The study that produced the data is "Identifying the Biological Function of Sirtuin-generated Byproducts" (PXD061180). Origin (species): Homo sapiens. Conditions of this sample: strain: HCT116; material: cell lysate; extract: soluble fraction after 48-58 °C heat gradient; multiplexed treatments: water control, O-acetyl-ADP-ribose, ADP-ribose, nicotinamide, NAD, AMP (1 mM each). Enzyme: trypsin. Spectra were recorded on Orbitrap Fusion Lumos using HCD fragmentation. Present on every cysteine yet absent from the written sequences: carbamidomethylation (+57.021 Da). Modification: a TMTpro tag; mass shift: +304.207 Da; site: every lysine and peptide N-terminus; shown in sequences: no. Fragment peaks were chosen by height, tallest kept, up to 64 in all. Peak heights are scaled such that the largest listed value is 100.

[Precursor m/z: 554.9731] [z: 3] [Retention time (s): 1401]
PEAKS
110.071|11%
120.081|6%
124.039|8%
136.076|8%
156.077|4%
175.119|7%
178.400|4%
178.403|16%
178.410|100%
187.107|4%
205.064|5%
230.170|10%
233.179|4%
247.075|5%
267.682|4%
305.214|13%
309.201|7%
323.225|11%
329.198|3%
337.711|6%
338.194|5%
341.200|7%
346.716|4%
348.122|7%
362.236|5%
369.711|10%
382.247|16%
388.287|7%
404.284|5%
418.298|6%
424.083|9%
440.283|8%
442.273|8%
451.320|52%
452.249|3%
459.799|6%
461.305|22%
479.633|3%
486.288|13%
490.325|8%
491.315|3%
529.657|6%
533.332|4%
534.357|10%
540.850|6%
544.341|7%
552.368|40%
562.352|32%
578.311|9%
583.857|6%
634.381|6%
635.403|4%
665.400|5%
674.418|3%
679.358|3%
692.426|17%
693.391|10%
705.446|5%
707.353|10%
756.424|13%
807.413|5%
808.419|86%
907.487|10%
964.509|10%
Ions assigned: y1 = 451.320; y2 = 552.368; y4 = 756.424; b1 = 362.236; b2 = 461.305; b3 = 562.352; b4 = 693.391; b5 = 808.419; b6 = 907.487; b7 = 964.509; y2-H2O^2+ = 267.682; y3-CH4SO = 635.403; y3-H2O^2+ = 341.200; y4-CH4SO = 692.426; y4-H2O^2+ = 369.711; b3-H2O = 544.341; a3 = 534.357; a4 = 665.400; int. GM(ox) = 205.064; int. MD = 247.075; int. TMD = 348.122; whole tag = 305.214
Proposed peptide: GVTMDVGM(ox)TK
Conf.: 0.99
PTMs: oxidation on M8; Theoretical neutral mass: 1661.8978 Da; Precursor error: -0.2 ppm; Explained intensity: 50%; Bond coverage: 9 of 9; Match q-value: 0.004; Observed mass: 1661.897 Da